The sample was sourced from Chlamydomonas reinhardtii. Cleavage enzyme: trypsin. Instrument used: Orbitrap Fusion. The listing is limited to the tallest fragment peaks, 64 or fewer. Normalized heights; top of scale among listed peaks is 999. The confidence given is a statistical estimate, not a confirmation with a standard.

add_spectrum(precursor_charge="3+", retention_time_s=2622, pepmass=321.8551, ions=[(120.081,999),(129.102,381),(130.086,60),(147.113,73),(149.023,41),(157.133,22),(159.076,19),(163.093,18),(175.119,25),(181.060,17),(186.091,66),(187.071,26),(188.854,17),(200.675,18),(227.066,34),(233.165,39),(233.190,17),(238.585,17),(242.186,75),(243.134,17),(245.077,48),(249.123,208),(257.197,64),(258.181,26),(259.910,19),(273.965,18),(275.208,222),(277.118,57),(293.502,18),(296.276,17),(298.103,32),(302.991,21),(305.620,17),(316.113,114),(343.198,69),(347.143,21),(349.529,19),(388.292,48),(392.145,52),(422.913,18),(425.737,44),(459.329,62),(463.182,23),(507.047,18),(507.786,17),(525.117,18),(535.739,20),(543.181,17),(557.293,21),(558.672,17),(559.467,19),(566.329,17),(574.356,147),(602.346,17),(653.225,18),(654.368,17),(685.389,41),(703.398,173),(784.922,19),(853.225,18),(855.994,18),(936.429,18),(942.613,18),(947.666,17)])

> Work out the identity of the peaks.
147.113 y1
275.208 y2
388.292 y3
459.329 y4
574.356 y5
703.398 y6
425.737 y7 2+
129.102 y1-H2O
130.086 y1-NH3
257.197 y2-H2O
258.181 y2-NH3
685.389 y6-H2O
343.198 y6-H2O 2+
233.165 a2
159.076 DA-CO internal
187.071 DA internal
227.066 ED-H2O internal
242.186 IK internal
245.077 ED internal
249.123 FE-CO internal
277.118 FE internal
298.103 EDA-H2O internal
316.113 EDA internal
392.145 FED internal
463.182 FEDA internal
120.081 Imm-F

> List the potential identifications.
IFEDAIKK
Confidence: high, 99%